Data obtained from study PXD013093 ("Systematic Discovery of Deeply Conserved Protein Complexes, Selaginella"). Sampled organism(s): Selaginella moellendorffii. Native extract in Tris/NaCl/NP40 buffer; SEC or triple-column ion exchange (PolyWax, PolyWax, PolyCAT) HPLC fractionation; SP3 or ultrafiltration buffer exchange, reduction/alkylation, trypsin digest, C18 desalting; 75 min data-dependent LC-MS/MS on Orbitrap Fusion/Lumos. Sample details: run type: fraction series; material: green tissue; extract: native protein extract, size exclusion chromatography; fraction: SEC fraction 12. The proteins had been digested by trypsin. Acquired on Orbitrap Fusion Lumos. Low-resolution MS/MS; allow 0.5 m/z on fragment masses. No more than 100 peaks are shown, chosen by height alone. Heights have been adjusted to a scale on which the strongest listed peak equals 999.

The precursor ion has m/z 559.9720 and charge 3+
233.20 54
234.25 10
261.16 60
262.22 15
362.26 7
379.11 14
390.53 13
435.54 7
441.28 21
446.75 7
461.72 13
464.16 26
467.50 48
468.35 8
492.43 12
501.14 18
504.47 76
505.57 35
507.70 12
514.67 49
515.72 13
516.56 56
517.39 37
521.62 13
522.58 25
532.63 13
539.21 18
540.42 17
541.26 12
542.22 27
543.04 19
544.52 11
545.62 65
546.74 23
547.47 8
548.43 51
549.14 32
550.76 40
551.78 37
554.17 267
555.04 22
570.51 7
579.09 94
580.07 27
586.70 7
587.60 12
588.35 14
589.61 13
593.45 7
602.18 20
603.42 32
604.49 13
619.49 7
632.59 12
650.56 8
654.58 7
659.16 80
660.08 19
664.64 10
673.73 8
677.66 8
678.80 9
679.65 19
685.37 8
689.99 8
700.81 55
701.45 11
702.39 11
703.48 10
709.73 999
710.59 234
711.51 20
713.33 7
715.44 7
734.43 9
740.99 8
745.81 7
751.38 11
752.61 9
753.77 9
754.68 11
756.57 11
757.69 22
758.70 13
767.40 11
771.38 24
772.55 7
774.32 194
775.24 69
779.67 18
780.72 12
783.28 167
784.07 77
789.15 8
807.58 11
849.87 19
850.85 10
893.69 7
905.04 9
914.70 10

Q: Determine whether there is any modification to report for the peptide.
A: No reportable modification.

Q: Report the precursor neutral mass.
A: It comes to 1676.894 Da, via (m/z − 1.00728) × 3.

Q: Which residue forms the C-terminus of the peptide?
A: Lysine (K).

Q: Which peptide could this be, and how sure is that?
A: IFTNLYGIHDPFLK
Confidence in the match: 0.99

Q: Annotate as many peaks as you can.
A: y4 504.47; y13++ 783.28; b2 261.16; b10-H2O++ 579.09; a2 233.20; y12++ or b12++ 709.73; y13-H2O++ or y13-NH3++ 774.32; p-H2O+++ 554.17

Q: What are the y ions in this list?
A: y4 and y13.

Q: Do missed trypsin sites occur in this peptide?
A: No missed cleavages.

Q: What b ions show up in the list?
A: b2.

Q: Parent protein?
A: NADH dehydrogenase [ubiquinone] flavoprotein 1, mitochondrial (SELMODRAFT_443575, D8S2B7), residues 59 to 72 (not unique: other genes encoding it, 1).